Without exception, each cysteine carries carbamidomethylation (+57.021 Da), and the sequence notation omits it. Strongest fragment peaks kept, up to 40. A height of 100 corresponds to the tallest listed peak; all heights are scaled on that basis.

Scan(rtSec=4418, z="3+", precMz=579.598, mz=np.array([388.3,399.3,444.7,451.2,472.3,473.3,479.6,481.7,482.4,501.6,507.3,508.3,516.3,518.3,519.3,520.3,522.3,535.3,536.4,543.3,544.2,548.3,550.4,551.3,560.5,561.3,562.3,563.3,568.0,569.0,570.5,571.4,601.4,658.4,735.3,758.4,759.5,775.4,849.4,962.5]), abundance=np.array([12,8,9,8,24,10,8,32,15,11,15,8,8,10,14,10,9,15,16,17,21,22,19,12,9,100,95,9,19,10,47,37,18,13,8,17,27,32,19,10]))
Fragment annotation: 472.3: y4 | 775.4: y6 | 388.3: y6 2+ | 444.7: y7 2+ | 735.3: b7 | 849.4: b8 | 962.5: b9 | 481.7: b9 2+ | 473.3: y4 iso1
Interpretation: LCM(+15.99)GSGLNLCE(+14.02)PNNK
Confidence in the match: 0.40

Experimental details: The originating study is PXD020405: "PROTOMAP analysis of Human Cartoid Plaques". The sample material stems from Homo sapiens. Proteolysis was carried out with trypsin. Fragmented using CID. Expect fragment mass errors of up to 0.5 m/z.